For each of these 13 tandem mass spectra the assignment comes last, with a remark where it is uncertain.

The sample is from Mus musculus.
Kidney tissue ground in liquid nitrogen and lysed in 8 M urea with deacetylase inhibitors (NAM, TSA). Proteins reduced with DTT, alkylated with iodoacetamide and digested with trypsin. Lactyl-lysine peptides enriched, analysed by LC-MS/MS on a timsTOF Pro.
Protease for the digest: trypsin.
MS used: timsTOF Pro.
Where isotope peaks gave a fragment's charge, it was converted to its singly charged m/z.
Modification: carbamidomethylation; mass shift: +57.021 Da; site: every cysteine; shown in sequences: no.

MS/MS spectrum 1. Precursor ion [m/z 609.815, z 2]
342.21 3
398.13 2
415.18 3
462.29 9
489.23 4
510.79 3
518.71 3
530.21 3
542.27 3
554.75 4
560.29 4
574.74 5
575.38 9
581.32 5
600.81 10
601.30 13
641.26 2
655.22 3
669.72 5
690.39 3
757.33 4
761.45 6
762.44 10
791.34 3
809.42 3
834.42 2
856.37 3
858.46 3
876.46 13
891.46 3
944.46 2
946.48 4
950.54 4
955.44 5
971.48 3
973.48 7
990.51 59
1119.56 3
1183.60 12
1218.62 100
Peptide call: VENDGELK(hib)TK
Confidence: very likely, 85%
Elemental formula: C51H87N13O21
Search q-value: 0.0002
Annotated peaks: y3 = 462.29, y4 = 575.38, precursor-H2O++ = 600.81, precursor-NH3++ = 601.30, b7 = 757.33, y6 = 761.45, y7-H2O = 858.46, y7 = 876.46, b8 = 971.48, y8-NH3 = 973.48, y8 = 990.51, y9 = 1119.56, precursor = 1218.62

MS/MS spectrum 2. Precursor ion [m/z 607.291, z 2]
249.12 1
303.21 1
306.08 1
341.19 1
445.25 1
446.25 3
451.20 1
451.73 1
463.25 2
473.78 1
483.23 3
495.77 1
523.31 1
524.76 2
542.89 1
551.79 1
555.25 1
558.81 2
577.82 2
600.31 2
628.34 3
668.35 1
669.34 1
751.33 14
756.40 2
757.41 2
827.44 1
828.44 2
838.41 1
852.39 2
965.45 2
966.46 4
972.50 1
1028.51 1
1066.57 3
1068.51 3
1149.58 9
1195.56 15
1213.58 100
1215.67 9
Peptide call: no reliable match

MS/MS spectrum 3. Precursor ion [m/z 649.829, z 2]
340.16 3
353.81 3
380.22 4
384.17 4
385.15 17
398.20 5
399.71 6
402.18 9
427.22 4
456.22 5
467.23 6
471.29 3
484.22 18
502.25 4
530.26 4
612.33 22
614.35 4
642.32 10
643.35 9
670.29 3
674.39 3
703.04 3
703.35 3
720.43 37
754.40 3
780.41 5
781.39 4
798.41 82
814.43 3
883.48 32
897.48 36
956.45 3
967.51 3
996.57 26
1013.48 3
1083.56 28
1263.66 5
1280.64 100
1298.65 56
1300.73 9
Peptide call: QSWVWK(hib)ELH
Confidence: very likely, 90%
Elemental formula: C62H87N15O16
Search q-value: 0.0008
Annotated peaks: b3-H2O = 384.17, b3-NH3 = 385.15, y3 = 398.20, y5++ = 399.71, b3 = 402.18, b4-NH3 = 484.22, int(WK(hib)E) = 530.26, y4 = 612.33, int(WK(hib)EL) = 643.35, b5-NH3 = 670.29, y5-H2O = 780.41, y5-NH3 = 781.39, y5 = 798.41, y6 = 897.48, y7 = 1083.56, precursor = 1298.65

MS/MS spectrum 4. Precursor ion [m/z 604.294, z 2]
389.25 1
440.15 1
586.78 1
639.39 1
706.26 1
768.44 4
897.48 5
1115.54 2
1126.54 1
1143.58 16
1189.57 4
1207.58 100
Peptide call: M(ox)YEEHLK(hib)R
Confidence: toss-up, 40%
Annotated peaks: y2 = 389.25, b3 = 440.15, y4 = 639.39, b5 = 706.26, y5 = 768.44, y6 = 897.48, precursor = 1207.58

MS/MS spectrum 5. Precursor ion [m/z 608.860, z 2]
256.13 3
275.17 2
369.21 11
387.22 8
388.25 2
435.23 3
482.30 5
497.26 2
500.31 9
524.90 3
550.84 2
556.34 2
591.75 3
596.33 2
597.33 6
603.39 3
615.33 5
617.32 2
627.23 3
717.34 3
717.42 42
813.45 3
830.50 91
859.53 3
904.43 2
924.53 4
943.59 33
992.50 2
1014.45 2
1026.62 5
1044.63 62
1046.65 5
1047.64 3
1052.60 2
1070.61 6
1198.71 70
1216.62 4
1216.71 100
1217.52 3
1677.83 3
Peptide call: TATILDK(hib)LQK
Confidence: very likely, 90%
Elemental formula: C54H97N13O18
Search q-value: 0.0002
Annotated peaks: b3-H2O = 256.13, y2 = 275.17, b4-H2O = 369.21, b4 = 387.22, b5-H2O = 482.30, b5 = 500.31, b6-H2O = 597.33, b6 = 615.33, y5 = 717.42, y6 = 830.50, b8-H2O = 924.53, y7 = 943.59, y8-H2O = 1026.62, y8 = 1044.63, b9-H2O = 1052.60, b9 = 1070.61, precursor = 1216.71

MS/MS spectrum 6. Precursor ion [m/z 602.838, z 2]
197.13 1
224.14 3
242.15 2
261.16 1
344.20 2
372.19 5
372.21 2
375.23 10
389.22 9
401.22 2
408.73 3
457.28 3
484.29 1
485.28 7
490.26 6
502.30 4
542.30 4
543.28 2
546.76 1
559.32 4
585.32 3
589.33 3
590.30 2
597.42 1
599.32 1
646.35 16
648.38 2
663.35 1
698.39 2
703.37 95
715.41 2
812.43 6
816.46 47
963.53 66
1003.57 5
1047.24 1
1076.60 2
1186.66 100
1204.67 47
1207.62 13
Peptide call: QIFLGGVDK(lac)R
Confidence: very likely, 90%
Elemental formula: C54H89N15O16
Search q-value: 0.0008
Annotated peaks: b2-H2O = 224.14, b2 = 242.15, b3-NH3 = 372.19, y2 = 375.23, b3 = 389.22, y7++ = 408.73, b4-H2O = 484.29, b4-NH3 = 485.28, y3 = 490.26, b4 = 502.30, b5-NH3 = 542.30, b5 = 559.32, y4 = 589.33, b6-NH3 = 599.32, y5 = 646.35, b7-NH3 = 698.39, y6 = 703.37, b7 = 715.41, b8-H2O = 812.43, y7 = 816.46, y8 = 963.53, y9 = 1076.60, precursor = 1204.67

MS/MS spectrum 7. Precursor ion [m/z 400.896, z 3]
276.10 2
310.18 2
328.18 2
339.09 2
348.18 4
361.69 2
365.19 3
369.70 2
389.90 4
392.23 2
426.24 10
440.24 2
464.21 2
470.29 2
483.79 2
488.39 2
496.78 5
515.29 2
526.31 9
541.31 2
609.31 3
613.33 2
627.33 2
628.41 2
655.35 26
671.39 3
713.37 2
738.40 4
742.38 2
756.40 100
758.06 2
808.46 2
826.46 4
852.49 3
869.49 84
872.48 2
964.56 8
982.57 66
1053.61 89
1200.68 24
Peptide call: FAILTEK(hib)HR
Confidence: very likely, 90%
Elemental formula: C55H89N15O15
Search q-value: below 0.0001
Annotated peaks: y4++ = 328.18, y5-H2O++ = 369.70, y6-H2O++ = 426.24, y3 = 526.31, y4 = 655.35, y5-H2O = 738.40, y5 = 756.40, y6 = 869.49, b7-NH3 = 872.48, y7-H2O = 964.56, y7 = 982.57, y8 = 1053.61, precursor = 1200.68

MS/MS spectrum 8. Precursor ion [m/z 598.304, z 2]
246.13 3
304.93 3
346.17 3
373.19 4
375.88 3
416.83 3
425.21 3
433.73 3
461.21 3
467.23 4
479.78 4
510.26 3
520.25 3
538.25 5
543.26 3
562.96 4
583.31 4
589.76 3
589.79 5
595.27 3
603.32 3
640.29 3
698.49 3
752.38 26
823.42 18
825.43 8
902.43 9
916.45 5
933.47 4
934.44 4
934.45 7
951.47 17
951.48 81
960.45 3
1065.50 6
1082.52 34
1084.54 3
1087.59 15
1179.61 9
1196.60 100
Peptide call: IMQAK(hib)EDFK
Confidence: very likely, 90%
Elemental formula: C53H86N12O17S
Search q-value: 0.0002
Annotated peaks: b3 = 373.19, y4 = 538.25, precursor-NH3++ = 589.79, y5 = 752.38, y6 = 823.42, b7 = 902.43, y7-H2O = 933.47, y7-NH3 = 934.45, y7 = 951.48, y8-NH3 = 1065.50, y8 = 1082.52

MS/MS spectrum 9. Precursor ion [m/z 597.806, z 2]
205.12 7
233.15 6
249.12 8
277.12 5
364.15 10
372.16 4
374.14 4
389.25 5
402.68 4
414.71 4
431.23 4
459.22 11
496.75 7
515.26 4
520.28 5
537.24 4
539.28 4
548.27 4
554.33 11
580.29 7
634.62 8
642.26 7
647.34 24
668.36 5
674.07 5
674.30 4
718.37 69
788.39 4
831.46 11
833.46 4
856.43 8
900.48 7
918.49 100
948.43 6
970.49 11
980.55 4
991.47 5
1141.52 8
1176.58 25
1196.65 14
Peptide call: FESLAEEK(hib)R
Confidence: very likely, 90%
Elemental formula: C52H83N13O19
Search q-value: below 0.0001
Annotated peaks: a2 = 249.12, b2 = 277.12, b3 = 364.15, y2 = 389.25, b4-H2O = 459.22, y8-H2O++ = 515.26, a5 = 520.28, b5 = 548.27, y4 = 647.34, y5 = 718.37, y6 = 831.46, y7-H2O = 900.48, y7 = 918.49

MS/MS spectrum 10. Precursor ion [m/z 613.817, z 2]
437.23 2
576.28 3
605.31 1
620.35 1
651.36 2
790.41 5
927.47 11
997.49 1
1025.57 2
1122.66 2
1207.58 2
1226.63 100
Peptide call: WLHK(hib)GESQR
Confidence: toss-up, 40%
Annotated peaks: b3 = 437.23, y5 = 576.28, precursor-NH3++ = 605.31, b4 = 651.36, y6 = 790.41, y7 = 927.47, precursor = 1226.63

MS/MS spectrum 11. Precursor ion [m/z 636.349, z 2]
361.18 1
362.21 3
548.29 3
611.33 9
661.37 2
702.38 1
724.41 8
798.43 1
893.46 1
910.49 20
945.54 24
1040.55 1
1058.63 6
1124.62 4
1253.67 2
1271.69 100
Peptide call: FK(hib)WIHIEGR
Confidence: very likely, 90%
Elemental formula: C61H90N16O14
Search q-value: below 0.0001
Annotated peaks: y3 = 361.18, b2 = 362.21, b3 = 548.29, y5 = 611.33, b4 = 661.37, y6 = 724.41, b5 = 798.43, y7-NH3 = 893.46, y7 = 910.49, b7 = 1040.55, y8 = 1124.62, precursor = 1271.69

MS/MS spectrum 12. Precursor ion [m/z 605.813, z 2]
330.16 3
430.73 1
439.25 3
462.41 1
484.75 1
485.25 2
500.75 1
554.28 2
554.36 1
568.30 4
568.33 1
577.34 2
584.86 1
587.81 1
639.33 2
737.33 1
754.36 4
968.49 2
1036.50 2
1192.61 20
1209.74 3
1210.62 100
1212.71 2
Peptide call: ELK(hib)DAHQQR
Confidence: toss-up, 40%
Annotated peaks: b3-H2O = 439.25, y7++ = 484.75, b4-H2O = 554.28, y4 = 568.30, y5 = 639.33, y6-NH3 = 737.33, y6 = 754.36, y7 = 968.49, b8 = 1036.50, precursor = 1210.62

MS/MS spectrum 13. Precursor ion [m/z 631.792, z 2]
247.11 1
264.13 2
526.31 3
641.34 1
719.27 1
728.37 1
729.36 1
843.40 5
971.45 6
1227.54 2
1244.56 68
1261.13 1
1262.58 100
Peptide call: QYQDSDHK(hib)R
Confidence: long shot, 35%
Annotated peaks: a2 = 264.13, y3 = 526.31, y4 = 641.34, b6-H2O = 719.27, y5 = 728.37, y6 = 843.40, y7 = 971.45, precursor = 1262.58